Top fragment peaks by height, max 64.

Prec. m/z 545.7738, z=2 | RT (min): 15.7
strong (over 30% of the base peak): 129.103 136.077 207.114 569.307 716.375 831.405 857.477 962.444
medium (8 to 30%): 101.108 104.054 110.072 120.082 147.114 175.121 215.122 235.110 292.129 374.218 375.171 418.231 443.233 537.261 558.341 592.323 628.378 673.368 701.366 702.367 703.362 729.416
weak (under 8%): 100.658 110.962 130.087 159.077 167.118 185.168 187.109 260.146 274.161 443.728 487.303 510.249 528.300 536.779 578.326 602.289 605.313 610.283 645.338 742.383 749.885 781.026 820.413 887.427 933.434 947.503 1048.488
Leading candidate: KMDFPREPA
Posterior probability: 0.99
Monoisotopic mass: 1089.5277 Da
Intensity explained: 38%
Backbone bonds with an ion: 5 of 8
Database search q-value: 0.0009
From protein: CobW/HypB/UreG nucleotide-binding domain-containing protein (C3Y92_01395, A0A4P6HHY1)
Residues: 224-232
Measured neutral mass: 1089.533 Da
Stretches of unproven order: P5-E7, P8-A9
Fragment assignments: {"962.444": "y8", "831.405": "y7", "716.375": "y6", "569.307": "y5", "537.261": "precursor-NH3++", "120.082": "imm(F)", "375.171": "b3", "101.108": "a1", "104.054": "imm(M)", "260.146": "b2", "187.109": "y2"}

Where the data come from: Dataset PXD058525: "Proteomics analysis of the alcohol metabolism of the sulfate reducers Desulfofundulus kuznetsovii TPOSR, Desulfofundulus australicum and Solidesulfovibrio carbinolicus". Experimental condition: material: cells; genotype: wild type; treatment: electron donor: ethanol; dose: 20 mM; medium: sulfate basal medium with cobalt and vitamin B12; time: mid-exponential phase. The protease used was trypsin. Run on Orbitrap Exploris 480, fragmented with HCD.